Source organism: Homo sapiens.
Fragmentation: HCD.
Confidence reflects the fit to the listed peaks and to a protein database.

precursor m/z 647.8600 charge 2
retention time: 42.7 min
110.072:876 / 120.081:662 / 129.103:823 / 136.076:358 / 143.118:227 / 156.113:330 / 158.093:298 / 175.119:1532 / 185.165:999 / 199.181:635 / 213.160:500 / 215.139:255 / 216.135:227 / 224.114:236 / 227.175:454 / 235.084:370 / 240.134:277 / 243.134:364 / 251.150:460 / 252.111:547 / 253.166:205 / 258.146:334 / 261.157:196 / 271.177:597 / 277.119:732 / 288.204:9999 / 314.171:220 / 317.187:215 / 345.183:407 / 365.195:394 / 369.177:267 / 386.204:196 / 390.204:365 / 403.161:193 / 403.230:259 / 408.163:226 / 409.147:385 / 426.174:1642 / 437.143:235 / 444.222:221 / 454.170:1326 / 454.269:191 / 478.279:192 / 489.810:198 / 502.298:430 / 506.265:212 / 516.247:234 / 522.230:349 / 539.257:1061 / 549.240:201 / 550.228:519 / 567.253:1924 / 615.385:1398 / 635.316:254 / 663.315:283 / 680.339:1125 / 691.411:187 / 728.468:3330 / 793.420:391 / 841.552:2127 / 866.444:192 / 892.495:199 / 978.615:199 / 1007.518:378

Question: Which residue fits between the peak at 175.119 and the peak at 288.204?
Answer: The step is 113.085; leucine or isoleucine (L/I) has residue mass 113.084 and matches it.

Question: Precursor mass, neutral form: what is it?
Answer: The value is 1293.705 Da, the product of (m/z − 1.00728) and 2.

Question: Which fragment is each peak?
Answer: 175.12 y1 +R, 288.20 y2 +L, 403.23 y3 +D, 502.30 y4 +V, 615.39 y5 +L, 728.47 y6 +I, 841.55 y7 +L, 978.62 y8 +H, 489.81 y8++, 454.17 b4, 567.25 b5 +L, 680.34 b6 +I, 793.42 b7 +L, 892.50 b8 +V, 1007.52 b9 +D, 158.09 y1-NH3, 271.18 y2-NH3, 386.20 y3-NH3, 437.14 b4-NH3, 549.24 b5-H2O, 550.23 b5-NH3, 663.32 b6-NH3, 426.17 a4, 539.26 a5, 185.17 int LV-CO, 199.18 int LI-CO, 213.16 int LV, 224.11 int NH-CO, 227.18 int LI, 251.15 int HL, 252.11 int NH, 365.20 int NHL, 478.28 int NHLI, 110.07 Imm-H

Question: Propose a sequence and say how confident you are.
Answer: SDNHLILVDLR (99%)